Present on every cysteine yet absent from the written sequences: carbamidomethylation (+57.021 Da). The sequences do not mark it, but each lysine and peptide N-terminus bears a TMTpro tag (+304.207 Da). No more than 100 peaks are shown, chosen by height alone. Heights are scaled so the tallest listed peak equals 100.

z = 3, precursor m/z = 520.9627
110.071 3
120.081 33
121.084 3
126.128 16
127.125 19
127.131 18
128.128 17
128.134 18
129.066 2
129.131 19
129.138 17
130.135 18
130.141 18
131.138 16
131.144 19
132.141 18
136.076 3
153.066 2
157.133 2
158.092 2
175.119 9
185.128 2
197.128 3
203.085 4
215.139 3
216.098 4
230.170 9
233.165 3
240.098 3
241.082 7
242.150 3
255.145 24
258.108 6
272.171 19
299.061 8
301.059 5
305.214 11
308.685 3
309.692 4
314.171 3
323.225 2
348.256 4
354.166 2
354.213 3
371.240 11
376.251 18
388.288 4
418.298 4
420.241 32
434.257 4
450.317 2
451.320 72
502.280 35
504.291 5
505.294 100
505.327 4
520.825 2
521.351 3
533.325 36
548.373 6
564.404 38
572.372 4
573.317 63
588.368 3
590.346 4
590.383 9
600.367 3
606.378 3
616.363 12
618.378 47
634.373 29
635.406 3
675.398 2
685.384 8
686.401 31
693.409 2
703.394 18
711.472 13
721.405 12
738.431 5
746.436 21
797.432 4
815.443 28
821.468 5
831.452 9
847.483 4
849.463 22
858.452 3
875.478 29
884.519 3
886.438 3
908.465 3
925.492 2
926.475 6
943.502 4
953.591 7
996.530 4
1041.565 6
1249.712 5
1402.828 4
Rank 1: AEIQELAMVPR (almost certain)
Theoretical neutral mass: 1559.8666 Da; Error: -0.2 ppm; Matched intensity: 59%; Bond coverage: 10 of 10; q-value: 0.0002; Protein match: DNA-directed RNA polymerase II subunit RPB1 (Polr2a, P08775); Residues whose order the peaks leave open: none
Interpreted peaks: 126.13 -> tag reporter; 127.13 -> tag reporter; 127.13 -> tag reporter; 128.13 -> tag reporter; 128.13 -> tag reporter; 129.13 -> tag reporter; 129.14 -> tag reporter; 130.14 -> tag reporter; 130.14 -> tag reporter; 131.14 -> tag reporter; 131.14 -> tag reporter; 132.14 -> tag reporter; 157.13 -> int LA-CO; 158.09 -> y1-NH3; 175.12 -> y1; 185.13 -> int LA; 197.13 -> int VP; 203.09 -> int AM; 240.10 -> int QE-H2O; 242.15 -> int IQ; 255.15 -> y2-NH3; 258.11 -> int QE; 272.17 -> y2; 305.21 -> intact tag; 314.17 -> int ELA; 348.26 -> a1; 354.21 -> y3-NH3; 371.24 -> y3; 376.25 -> b1; 502.28 -> y4; 505.29 -> b2; 573.32 -> y5; 590.38 -> a3; 600.37 -> b3-H2O; 618.38 -> b3; 686.40 -> y6; 746.44 -> b4; 797.43 -> y7-H2O; 815.44 -> y7; 847.48 -> a5; 858.45 -> b5-NH3; 875.48 -> b5; 925.49 -> y8-H2O; 926.48 -> y8-NH3; 943.50 -> y8

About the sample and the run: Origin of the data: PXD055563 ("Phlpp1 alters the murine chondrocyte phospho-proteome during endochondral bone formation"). The sample was prepared from Mus musculus. Sample details: material: chondrocytes; extract: total protein (unenriched); fraction: 01. The proteins underwent trypsin digestion. Instrument = Orbitrap Fusion Lumos.